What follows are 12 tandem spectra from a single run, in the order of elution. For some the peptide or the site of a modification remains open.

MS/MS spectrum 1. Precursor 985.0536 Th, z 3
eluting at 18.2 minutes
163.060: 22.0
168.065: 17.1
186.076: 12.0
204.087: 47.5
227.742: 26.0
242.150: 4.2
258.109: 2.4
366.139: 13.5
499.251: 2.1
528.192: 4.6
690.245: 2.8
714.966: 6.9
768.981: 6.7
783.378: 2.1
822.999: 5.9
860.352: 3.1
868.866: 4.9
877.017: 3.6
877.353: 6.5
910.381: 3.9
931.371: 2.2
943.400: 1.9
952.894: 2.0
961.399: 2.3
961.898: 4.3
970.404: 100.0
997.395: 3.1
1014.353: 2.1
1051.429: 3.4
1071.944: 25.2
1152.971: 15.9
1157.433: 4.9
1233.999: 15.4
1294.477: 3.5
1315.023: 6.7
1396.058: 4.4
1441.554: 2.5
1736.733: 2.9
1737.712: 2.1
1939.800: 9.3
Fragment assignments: Y1++ at 970.404 | HexNAc oxonium at 204.087 | Y2++ at 1071.944 | HexNAc-2H2O oxonium at 168.065 | Y3++ at 1152.971 | Y4++ at 1233.999 | HexHexNAc oxonium at 366.139 | HexNAc-H2O oxonium at 186.076 | Y1 at 1939.800 | Y2+++ at 714.966 | Y5++ at 1315.023 | Y3+++ at 768.981 | Y5+++ isotope at 877.353 | Y4+++ at 822.999 | Y0++ at 868.866 | Hex2HexNAc oxonium at 528.192 | b2 at 242.150 | Y5+++ at 877.017 | Y0 at 1736.733 | int(QE) at 258.109 | b6 at 783.378 | b4 at 499.251 | b7 at 943.400
Call: LQQEFHC(cam)C(cam)GSN(HexNAc2Hex5)NSR
Probability correct: 90%

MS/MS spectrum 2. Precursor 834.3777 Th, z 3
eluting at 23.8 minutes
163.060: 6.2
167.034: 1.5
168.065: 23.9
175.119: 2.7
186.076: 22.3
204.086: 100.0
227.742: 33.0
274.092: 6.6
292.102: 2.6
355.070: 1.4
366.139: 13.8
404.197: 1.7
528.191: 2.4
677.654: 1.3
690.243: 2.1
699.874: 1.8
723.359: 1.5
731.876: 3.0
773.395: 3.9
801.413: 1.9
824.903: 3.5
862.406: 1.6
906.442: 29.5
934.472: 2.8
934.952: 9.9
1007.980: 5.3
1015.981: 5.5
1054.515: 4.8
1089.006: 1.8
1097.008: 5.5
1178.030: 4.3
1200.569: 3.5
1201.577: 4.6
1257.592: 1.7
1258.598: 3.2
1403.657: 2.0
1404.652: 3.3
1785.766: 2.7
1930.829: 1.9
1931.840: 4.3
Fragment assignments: no ion series assigned
Call: no peptide assigned

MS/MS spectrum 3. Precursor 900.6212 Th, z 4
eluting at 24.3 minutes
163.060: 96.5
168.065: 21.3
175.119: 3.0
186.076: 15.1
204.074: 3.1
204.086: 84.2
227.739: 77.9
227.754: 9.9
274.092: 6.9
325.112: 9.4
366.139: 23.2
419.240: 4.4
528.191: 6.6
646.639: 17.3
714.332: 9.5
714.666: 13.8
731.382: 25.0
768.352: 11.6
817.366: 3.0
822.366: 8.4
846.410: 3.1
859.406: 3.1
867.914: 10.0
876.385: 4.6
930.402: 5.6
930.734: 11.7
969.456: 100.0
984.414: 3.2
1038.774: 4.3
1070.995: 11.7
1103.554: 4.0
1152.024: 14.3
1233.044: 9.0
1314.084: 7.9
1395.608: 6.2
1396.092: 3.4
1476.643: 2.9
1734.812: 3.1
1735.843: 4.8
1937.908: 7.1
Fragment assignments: Y1++ at 969.456 | HexNAc oxonium at 204.086 | y6 at 731.382 | HexHexNAc oxonium at 366.139 | HexNAc-2H2O oxonium at 168.065 | Y1+++ at 646.639 | HexNAc-H2O oxonium at 186.076 | Y3++ at 1152.024 | Y2+++ isotope at 714.666 | Y2++ at 1070.995 | Y3+++ at 768.352 | Y0++ at 867.914 | Y2+++ at 714.332 | Y4++ at 1233.044 | Y4+++ at 822.366 | Y5++ at 1314.084 | Y1 at 1937.908 | Hex2HexNAc oxonium at 528.191 | Y5+++ at 876.385 | y3 at 419.240 | y9 at 1103.554 | y7 at 846.410 | y1 at 175.119
Call: INTTSDEKDPTNPFR plus an N-glycan near 1865 Da; its composition is open
Probability correct: 90%

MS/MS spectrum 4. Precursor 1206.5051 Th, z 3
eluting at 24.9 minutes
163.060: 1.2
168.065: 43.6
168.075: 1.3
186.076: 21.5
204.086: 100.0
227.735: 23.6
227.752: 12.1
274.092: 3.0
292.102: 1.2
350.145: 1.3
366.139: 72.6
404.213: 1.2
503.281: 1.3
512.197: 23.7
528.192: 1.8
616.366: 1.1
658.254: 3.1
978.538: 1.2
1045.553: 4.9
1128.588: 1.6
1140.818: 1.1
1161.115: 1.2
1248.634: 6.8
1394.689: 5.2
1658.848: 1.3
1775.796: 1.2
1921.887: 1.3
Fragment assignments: HexNAc oxonium at 204.086 | HexHexNAc oxonium at 366.139 | HexNAc-2H2O oxonium at 168.065 | HexHexNAcFuc oxonium at 512.197 | HexNAc-H2O oxonium at 186.076 | Y1 at 1248.634 | Y1+Fuc at 1394.689 | Y0 at 1045.553 | NeuAc-H2O oxonium at 274.092 | Hex2HexNAc oxonium at 528.192 | y5 at 503.281 | Y4 at 1775.796 | y4 at 404.213 | NeuAc oxonium at 292.102 | y6 at 616.366
Call: NVTDLVEGAK with an N-glycan of about 2571 Da, composition not settled, taking the precursor as the M+1 isotope peak
Probability correct: 90%

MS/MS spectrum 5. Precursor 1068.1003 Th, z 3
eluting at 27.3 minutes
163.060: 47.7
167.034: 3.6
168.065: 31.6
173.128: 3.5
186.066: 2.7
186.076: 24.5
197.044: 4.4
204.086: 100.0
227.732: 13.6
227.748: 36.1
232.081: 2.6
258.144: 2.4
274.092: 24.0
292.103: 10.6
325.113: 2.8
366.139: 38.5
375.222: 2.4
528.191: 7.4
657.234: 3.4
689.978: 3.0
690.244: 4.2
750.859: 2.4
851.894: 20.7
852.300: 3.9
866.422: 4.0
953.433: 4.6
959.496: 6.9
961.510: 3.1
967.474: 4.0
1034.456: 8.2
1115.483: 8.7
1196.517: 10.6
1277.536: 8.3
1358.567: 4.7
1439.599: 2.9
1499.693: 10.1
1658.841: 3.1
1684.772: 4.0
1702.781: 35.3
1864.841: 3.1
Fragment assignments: HexNAc oxonium at 204.086 | HexHexNAc oxonium at 366.139 | Y1 at 1702.781 | HexNAc-2H2O oxonium at 168.065 | HexNAc-H2O oxonium at 186.076 | Y1++ at 851.894 | Y5++ at 1196.517 | Y0 at 1499.693 | Y4++ at 1115.483 | Y3++ at 1034.456 | Hex2HexNAc oxonium at 528.191 | Y2++ at 953.433 | y8 at 967.474 | y7 at 866.422 | a2 at 173.128 | Y3+++ at 689.978 | y2-H2O at 258.144 | y3 at 375.222
Call: SISNMTSQEFVEK, glycosylated (about 1703 Da of glycan, composition uncertain)
Probability correct: 90%

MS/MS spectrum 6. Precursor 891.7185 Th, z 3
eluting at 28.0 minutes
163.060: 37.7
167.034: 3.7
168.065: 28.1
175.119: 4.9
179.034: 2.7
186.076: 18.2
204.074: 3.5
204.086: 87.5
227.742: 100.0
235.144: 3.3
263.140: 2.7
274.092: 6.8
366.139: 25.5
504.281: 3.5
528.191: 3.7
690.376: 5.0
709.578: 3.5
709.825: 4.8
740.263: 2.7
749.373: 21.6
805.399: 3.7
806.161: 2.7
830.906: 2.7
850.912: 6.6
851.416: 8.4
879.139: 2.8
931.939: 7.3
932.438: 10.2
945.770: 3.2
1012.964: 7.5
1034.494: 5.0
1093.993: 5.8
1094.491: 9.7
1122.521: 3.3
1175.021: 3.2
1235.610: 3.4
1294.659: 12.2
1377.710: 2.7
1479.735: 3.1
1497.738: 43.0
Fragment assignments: HexNAc oxonium at 204.086 | Y1 at 1497.738 | HexNAc-2H2O oxonium at 168.065 | HexHexNAc oxonium at 366.139 | Y1++ at 749.373 | HexNAc-H2O oxonium at 186.076 | Y0 at 1294.659 | Y3++ isotope at 932.438 | Y5++ isotope at 1094.491 | Y2++ isotope at 851.416 | Y4++ at 1012.964 | Y3++ at 931.939 | Y2++ at 850.912 | Y5++ at 1093.993 | y6 at 690.376 | y1 at 175.119 | y7 at 805.399 | Hex2HexNAc oxonium at 528.191 | y4 at 504.281 | a2 at 235.144 | b2 at 263.140
Call: VYIN(HexNAc2Hex6)DSVELSR
Probability correct: 90%

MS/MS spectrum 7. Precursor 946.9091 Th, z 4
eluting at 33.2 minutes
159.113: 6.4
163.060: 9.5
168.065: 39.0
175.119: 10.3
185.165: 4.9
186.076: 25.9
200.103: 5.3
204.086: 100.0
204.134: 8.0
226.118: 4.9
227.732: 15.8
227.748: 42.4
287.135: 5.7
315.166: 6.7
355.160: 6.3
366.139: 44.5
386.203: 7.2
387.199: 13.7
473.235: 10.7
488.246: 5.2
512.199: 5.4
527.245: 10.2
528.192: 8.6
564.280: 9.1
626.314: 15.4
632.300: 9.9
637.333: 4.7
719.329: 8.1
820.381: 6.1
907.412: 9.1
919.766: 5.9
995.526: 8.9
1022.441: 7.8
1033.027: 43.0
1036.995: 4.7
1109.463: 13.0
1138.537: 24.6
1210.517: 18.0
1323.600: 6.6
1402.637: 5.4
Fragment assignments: no ion series assigned
Call: no reliable match

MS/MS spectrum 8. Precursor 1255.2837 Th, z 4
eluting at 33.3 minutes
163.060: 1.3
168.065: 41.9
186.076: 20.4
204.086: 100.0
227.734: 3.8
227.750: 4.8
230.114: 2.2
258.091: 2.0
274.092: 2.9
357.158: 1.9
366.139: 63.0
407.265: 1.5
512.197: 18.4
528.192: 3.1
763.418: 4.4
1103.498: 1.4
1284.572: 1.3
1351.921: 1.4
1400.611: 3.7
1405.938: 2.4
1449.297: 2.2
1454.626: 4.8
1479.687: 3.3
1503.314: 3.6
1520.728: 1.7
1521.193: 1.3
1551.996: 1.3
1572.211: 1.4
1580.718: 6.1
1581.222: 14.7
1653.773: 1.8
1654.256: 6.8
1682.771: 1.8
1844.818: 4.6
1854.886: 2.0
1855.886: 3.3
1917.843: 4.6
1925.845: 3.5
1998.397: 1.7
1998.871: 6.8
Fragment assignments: no ion series assigned
Call: no peptide assigned

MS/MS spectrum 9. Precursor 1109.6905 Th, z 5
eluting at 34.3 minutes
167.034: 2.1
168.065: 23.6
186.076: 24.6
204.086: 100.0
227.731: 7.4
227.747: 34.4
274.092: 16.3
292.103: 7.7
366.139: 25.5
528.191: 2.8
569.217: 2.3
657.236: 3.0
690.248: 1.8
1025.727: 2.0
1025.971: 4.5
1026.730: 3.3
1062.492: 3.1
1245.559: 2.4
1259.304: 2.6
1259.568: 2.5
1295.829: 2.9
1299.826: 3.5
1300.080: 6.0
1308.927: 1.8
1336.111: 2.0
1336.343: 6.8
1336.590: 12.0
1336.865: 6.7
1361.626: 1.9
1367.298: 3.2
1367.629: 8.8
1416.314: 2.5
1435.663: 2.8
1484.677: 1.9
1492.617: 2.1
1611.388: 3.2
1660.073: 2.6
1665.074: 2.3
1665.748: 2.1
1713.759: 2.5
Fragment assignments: no ion series assigned
Call: unidentified

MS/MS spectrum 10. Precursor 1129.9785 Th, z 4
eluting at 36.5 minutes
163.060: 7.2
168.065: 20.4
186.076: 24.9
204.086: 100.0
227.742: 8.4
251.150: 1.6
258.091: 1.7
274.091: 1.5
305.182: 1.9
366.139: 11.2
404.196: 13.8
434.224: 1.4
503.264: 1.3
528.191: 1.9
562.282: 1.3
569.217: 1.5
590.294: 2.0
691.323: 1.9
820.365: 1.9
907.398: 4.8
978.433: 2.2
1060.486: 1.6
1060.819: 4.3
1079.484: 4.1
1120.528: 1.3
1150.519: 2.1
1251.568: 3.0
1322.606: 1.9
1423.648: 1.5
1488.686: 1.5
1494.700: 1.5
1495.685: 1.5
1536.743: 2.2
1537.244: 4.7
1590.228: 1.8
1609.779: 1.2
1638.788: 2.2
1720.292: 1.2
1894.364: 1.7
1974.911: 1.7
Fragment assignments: no ion series assigned
Call: no reliable match

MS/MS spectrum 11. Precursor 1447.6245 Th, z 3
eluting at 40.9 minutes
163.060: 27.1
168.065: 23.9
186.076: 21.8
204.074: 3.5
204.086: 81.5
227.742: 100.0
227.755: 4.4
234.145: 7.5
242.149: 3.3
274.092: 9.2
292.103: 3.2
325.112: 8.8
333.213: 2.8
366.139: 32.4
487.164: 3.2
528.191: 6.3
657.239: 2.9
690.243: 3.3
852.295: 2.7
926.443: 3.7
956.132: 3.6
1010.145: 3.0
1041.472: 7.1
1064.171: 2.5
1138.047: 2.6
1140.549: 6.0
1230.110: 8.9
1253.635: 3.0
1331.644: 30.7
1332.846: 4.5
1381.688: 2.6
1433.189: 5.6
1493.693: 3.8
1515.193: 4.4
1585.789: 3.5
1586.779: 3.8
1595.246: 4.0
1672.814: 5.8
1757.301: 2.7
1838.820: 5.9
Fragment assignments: HexNAc oxonium at 204.086 | HexHexNAc oxonium at 366.139 | Y1++ at 1331.644 | HexNAc-2H2O oxonium at 168.065 | HexNAc-H2O oxonium at 186.076 | NeuAc-H2O oxonium at 274.092 | Y0++ at 1230.110 | y2 at 234.145 | y9 at 1041.472 | Hex2HexNAc oxonium at 528.191 | y10 at 1140.549 | y15 at 1672.814 | Y2++ at 1433.189 | Y4++ at 1595.246 | y14 isotope at 1586.779 | y8 at 926.443 | y14 at 1585.789 | b2 at 242.149 | NeuAc oxonium at 292.103 | y11 at 1253.635 | HexHexNAcNeuAc oxonium at 657.239 | y3 at 333.213 | y12 at 1381.688
Call: IQFGGANVSGFQIVDYDDSLVSK plus an N-glycan near 1882 Da; its composition is open
Probability correct: 90%

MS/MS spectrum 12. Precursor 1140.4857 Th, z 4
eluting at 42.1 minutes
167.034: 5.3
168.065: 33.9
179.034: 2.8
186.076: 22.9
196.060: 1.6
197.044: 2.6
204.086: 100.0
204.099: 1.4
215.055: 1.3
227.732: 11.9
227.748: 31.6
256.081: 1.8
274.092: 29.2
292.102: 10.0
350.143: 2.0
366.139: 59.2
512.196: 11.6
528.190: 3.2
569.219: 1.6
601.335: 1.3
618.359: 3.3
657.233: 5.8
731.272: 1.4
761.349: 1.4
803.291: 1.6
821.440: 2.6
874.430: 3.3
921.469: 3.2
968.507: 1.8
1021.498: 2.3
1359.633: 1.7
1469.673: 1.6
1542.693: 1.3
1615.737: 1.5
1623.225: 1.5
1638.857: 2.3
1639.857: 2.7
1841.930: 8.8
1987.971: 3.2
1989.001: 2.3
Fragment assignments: HexNAc oxonium at 204.086 | HexHexNAc oxonium at 366.139 | HexNAc-2H2O oxonium at 168.065 | NeuAc-H2O oxonium at 274.092 | HexNAc-H2O oxonium at 186.076 | HexHexNAcFuc oxonium at 512.196 | NeuAc oxonium at 292.102 | Y1 at 1841.930 | HexHexNAcNeuAc oxonium at 657.233 | y5 at 618.359 | b8 at 874.430 | Y1+Fuc at 1987.971 | Hex2HexNAc oxonium at 528.190 | Y1++ at 921.469 | Y0 isotope at 1639.857 | b9 at 1021.498 | Y0 at 1638.857 | b7 at 761.349 | y5-NH3 at 601.335
Call: MTQESALIFPFLN(HexNAc6Hex6Fuc1NeuAc2)K isolated at M+1
Probability correct: 90%

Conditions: Proteins were digested with trypsin. MS/MS fragmentation: HCD.